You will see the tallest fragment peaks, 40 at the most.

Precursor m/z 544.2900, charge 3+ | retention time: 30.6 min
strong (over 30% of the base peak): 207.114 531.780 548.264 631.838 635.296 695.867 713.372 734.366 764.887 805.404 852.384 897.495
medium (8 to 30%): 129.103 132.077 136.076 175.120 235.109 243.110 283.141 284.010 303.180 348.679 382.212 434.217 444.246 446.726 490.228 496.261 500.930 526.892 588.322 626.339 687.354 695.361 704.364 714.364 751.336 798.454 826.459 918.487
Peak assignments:
- 175.120: y1 +R
- 303.180: y3 +GA
- 434.217: y4 +M
- 548.264: y5 +N
- 635.296: y6 +S
- 734.366: y7 +V
- 805.404: y8 +A
- 918.487: y9 +L
- 626.339: b5
- 713.372: b6 +S
- 826.459: b7 +L
- 897.495: b8 +A
- 695.361: b6-H2O
- 348.679: b6-NH3++
- 243.110: int. NQ
Ranked matches:
* VRNQQSLAVSNMGAR (99%)
Mods: none | Error: +6.9 ppm | Matched intensity: 46% | Organism: Homo sapiens | Order not shown by the fragments: V1-Q5, G13-A14

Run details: Sampled organism(s): Homo sapiens. MS/MS fragmentation: HCD.